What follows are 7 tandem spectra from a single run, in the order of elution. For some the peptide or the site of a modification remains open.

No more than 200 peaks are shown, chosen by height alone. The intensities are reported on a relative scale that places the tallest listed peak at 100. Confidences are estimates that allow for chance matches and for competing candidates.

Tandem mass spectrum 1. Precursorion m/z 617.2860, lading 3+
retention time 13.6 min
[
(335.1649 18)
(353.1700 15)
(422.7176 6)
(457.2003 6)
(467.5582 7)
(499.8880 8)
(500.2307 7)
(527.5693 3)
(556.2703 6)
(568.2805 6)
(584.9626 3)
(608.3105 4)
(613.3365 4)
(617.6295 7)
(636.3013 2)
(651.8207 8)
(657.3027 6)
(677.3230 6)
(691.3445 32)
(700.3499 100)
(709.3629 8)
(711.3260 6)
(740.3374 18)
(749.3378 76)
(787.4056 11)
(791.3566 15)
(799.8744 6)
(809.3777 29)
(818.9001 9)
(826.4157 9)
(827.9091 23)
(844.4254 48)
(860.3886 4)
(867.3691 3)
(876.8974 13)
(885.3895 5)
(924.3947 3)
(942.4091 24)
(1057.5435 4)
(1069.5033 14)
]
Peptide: PGPTPSGTNVGSSGRS[+79.9663]PSK - fair; else PGPTPSGTNVGSSGRSPS[+79.9663]K - speculative
Neutral mass: 1848.836 Da
Explained peaks for the leading candidate:
711.3260  y6
885.3895  y8
942.4091  y9
657.3027  y13^2
749.3378  y15^2
799.8744  y16^2
876.8974  y18^2
809.3777  b9
636.3013  y5-H2O
613.3365  y6-H3PO4
787.4056  y8-H3PO4
867.3691  y8-H2O
844.4254  y9-H3PO4
924.3947  y9-H2O
422.7176  y9-H3PO4^2
1057.5435  y11-H3PO4
608.3105  y13-H3PO4^2
651.8207  y14-H3PO4^2
700.3499  y15-H3PO4^2
740.3374  y15-H2O^2
827.9091  y18-H3PO4^2
335.1649  b4-H2O
677.3230  b8-H2O
791.3566  b9-H2O

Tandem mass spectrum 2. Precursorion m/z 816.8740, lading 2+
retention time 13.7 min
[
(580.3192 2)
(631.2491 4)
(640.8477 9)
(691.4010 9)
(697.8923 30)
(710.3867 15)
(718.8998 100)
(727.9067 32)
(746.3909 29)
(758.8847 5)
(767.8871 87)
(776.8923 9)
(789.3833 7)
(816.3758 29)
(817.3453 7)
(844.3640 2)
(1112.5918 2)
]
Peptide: APRPSAPS[+79.9663]PPPRS[+79.9663]R - tentative
Neutral mass: 1631.733 Da
Explained peaks:
789.3833  y6
580.3192  b6
844.3640  b8
691.4010  y6-H3PO4
746.3909  b8-H3PO4
816.3758  a8
767.8871  p-H3PO4^2

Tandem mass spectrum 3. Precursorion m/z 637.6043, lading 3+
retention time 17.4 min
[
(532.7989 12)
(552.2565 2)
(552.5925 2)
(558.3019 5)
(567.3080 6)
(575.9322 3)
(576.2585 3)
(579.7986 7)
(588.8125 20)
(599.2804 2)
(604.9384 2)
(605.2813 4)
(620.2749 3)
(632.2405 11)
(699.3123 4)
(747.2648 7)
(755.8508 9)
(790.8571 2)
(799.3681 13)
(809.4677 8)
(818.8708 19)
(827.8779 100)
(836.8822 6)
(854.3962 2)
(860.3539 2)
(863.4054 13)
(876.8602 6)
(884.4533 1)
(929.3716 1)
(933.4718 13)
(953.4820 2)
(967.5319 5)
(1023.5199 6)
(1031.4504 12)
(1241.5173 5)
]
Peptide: SAGSLRPSQS[+79.9663]LDC[+57.0215]C[+57.0215]HR - good
Molecular formula: C71H120N27O29PS2 | Cleavages seen: 5 of 15 | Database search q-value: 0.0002 | Neutral mass: 1909.791 Da | Order not shown by the fragments: S1-A2, G3-Q9, C13-R16
Explained peaks:
632.2405  y4
747.2648  y5
860.3539  y6
876.8602  y14^2
884.4533  b9
929.3716  y7-H3PO4
1241.5173  y10-H3PO4
699.3123  y11-H3PO4^2
755.8508  y12-H3PO4^2
799.3681  y13-H3PO4^2
827.8779  y14-H3PO4^2
863.4054  y15-H3PO4^2
953.4820  b10-H3PO4
604.9384  p-H3PO4^3

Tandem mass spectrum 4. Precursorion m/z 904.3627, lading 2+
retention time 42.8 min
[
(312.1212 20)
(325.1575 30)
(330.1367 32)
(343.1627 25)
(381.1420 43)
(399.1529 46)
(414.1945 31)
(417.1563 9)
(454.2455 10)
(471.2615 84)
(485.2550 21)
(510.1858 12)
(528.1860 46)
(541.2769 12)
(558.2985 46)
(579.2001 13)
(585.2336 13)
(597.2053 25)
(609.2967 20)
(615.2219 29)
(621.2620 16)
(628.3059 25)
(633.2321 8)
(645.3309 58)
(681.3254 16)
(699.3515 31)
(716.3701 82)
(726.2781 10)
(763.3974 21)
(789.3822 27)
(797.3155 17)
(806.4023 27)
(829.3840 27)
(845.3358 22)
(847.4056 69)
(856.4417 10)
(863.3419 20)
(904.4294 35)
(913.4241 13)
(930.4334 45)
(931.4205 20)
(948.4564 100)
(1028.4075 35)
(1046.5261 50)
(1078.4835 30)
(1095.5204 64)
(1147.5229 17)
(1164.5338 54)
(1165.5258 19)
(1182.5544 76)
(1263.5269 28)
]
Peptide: [+42.0106]-AES[+79.9663]SESFTMASSPAQR - fair; else [+42.0106]-AESS[+79.9663]ESFTMASSPAQR - speculative
Neutral mass: 1806.711 Da
Explained peaks for the leading candidate:
471.2615  y4
558.2985  y5
645.3309  y6
716.3701  y7
847.4056  y8
948.4564  y9
1095.5204  y10
1182.5544  y11
454.2455  y4-NH3
541.2769  y5-NH3
628.3059  y6-NH3
930.4334  y9-H2O
931.4205  y9-NH3
1078.4835  y10-NH3
1164.5338  y11-H2O
312.1212  b3-H3PO4
399.1529  b4-H3PO4
528.1860  b5-H3PO4
615.2219  b6-H3PO4
863.3419  b8-H3PO4
343.1627  int. ASSP

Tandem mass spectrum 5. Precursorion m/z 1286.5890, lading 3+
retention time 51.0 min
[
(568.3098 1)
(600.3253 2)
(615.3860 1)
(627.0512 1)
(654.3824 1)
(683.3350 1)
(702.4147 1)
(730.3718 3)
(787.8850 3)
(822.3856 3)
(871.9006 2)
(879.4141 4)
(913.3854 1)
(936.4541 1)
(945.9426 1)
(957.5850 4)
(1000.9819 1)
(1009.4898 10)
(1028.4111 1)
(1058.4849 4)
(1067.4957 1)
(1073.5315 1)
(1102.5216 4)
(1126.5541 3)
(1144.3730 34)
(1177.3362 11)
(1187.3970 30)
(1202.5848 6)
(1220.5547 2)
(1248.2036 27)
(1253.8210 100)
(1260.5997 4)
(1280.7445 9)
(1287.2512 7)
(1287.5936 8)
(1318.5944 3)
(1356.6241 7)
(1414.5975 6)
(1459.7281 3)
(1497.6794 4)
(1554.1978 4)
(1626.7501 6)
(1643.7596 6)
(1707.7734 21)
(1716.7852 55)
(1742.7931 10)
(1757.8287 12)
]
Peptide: TVKPVENKDDDDSIADFLNS[+79.9663]DEEEDRVSLQNLK - good
Molecular formula: C158H254N43O67P | Cleavages seen: 9 of 32 | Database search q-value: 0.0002 | Neutral mass: 3856.745 Da | Order not shown by the fragments: T1-E6, N7-D10, S13-D16, F17-S20, E22-D25, R26-V27, L29-K33
Explained peaks:
615.3860  y5
702.4147  y6
957.5850  y8
1459.7281  y12
730.3718  y12^2
787.8850  y13^2
1058.4849  y17^2
654.3824  b6
1126.5541  b10
1356.6241  b12
1742.7931  b16
871.9006  b16^2
1643.7596  y14-H3PO4
822.3856  y14-H3PO4^2
1757.8287  y15-H3PO4
879.4141  y15-H3PO4^2
1009.4898  y17-H3PO4^2
1102.5216  y19-H3PO4^2
1202.5848  y21-H3PO4^2
1707.7734  y29-H2O^2
568.3098  int. PVENK
683.3350  int. PVENKD

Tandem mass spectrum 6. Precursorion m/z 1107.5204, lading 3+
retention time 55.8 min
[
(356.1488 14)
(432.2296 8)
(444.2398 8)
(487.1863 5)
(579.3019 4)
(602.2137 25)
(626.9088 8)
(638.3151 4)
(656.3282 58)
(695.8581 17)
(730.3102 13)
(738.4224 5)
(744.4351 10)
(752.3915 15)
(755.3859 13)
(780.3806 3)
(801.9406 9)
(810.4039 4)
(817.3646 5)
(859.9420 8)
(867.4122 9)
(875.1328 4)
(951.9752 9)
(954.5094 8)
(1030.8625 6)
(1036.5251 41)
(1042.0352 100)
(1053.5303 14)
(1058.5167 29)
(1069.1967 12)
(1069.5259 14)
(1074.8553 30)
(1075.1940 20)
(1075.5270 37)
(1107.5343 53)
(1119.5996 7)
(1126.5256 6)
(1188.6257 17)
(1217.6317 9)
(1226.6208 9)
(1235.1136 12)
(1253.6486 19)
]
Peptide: PEEMDKPLISLHLVDS[+79.9663]DS[+79.9663]SLAKVPDEAPK - speculative; else PEEMDKPLISLHLVDS[+79.9663]DSS[+79.9663]LAKVPDEAPK - speculative; else PEEMDKPLISLHLVDSDS[+79.9663]S[+79.9663]LAKVPDEAPK - speculative
Neutral mass: 3319.539 Da
Explained peaks for the leading candidate:
444.2398  y4
656.3282  y6
755.3859  y7
954.5094  y9
356.1488  b3
487.1863  b4
602.2137  b5
730.3102  b6
1053.5303  b9
1253.6486  b11
695.8581  b12^2
752.3915  b13^2
801.9406  b14^2
638.3151  y6-H2O
1074.8553  p-H3PO4^3
1075.1940  p-H3PO4^3+i
1075.5270  p-H3PO4^3+2i

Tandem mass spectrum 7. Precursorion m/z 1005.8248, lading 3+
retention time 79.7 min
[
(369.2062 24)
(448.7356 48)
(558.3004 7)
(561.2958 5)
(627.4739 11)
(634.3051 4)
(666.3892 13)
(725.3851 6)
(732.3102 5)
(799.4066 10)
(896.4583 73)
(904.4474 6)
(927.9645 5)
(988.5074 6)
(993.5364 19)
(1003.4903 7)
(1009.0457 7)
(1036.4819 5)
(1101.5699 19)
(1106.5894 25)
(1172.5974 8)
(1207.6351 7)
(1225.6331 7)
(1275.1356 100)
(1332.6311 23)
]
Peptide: [+42.0106]-AAAITDMADLEELSRLS[+79.9663]PLPPGSPGSAAR - tentative; else [+42.0106]-AAAITDMADLEELS[+79.9663]RLSPLPPGSPGSAAR - speculative
Neutral mass: 3014.453 Da
Explained peaks for the leading candidate:
558.3004  y6
799.4066  y9
896.4583  y10
448.7356  y10^2
1106.5894  y12
369.2062  b4
927.9645  y18-NH3^2
1101.5699  y22-H3PO4^2
1275.1356  y25-H3PO4^2

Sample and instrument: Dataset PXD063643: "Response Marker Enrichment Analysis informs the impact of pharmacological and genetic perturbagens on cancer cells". The sample was sourced from Homo sapiens. For digestion, trypsin was used. Spectra from Q Exactive.